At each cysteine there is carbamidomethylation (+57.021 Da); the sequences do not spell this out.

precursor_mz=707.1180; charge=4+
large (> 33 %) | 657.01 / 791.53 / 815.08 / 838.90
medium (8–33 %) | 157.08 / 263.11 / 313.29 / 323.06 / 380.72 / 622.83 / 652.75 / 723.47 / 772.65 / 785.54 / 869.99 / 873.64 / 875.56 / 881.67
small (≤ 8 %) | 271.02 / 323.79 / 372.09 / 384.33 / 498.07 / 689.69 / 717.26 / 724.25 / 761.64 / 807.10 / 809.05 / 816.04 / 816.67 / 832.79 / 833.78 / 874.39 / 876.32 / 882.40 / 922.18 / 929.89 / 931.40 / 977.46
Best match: ALQAAGFTVTSIRDVTSIPHN(+0.98)GCRPR (confidence 0.85)
Molecular formula: C120H197N39O38S; Precursor mass error: +0.9 ppm; Matched intensity: 56%; Bond coverage: 7 of 25; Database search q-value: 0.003; From protein: Small ribosomal subunit protein uS11 (rpsK, A9W4R7); Position in protein: 99-124
Assigned peaks: 791.53 [y21+++]; 838.90 [y23+++]; 815.08 [y22+++]; 723.47 [y19+++]; 157.08 [a2 or y1-H2O]; 323.06 [y5++]; 380.72 [y6++ or b8++]; 622.83 [y16+++]; 313.29 [b3]; 816.67 [b16++]; 384.33 [b4]; 977.46 [y8-NH3]

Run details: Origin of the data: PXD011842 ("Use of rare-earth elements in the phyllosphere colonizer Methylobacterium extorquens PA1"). Sample organism: Methylorubrum extorquens PA1. Recorded for this sample: strain: PA1; material: bacterial cells. Protease: trypsin. Fragment spectra were generated by HCD and measured on Orbitrap Fusion. Expect fragment mass errors of up to 0.5 m/z.